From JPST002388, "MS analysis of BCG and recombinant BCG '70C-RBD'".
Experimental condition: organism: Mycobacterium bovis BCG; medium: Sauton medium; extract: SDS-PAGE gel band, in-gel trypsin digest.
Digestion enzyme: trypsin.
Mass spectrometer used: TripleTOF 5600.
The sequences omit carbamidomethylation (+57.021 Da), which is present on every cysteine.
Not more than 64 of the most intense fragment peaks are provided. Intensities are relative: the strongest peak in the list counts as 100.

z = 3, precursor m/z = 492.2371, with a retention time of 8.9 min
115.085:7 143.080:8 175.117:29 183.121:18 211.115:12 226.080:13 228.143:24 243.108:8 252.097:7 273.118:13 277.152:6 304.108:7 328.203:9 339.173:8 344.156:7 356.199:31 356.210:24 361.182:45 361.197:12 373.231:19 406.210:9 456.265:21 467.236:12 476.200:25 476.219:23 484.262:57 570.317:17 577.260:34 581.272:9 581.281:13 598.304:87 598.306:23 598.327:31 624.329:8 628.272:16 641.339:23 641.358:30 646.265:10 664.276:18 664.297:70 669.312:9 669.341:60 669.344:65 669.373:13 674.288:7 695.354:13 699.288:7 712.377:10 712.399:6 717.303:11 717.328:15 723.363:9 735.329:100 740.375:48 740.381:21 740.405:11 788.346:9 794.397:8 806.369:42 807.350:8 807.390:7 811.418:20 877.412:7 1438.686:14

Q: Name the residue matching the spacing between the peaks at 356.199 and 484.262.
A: Gap: 128.063 | Match: glutamine (Q) | Residue mass: 128.059

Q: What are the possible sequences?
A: {"RAQQNAAASTDADR": "99%"}

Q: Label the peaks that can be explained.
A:
mz,ion
143.080,AA internal
175.117,y1
211.115,b2-NH3
228.143,b2
243.108,QN internal
273.118,y2-NH3
328.203,a3
339.173,b3-NH3
344.156,y3-NH3
356.199,b3
361.182,y3
406.210,b8 2+
456.265,a4
467.236,b4-NH3
476.219,y4
484.262,b4
577.260,y5
581.281,b5-NH3
598.306,b5
664.297,y6
669.344,b6
717.328,y7-H2O
723.363,b7-NH3
735.329,y7
740.381,b7
788.346,y8-H2O
794.397,b8-NH3
806.369,y8
811.418,b8
877.412,y9

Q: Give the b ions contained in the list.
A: b2, b3, b4, b5, b6, b7 and b8.

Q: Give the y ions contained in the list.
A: y1, y3, y4, y5, y6, y7, y8 and y9.

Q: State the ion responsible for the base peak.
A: For m/z 735.329, the assignment is y7: the last 7 residues (ASTDADR), charge 1+.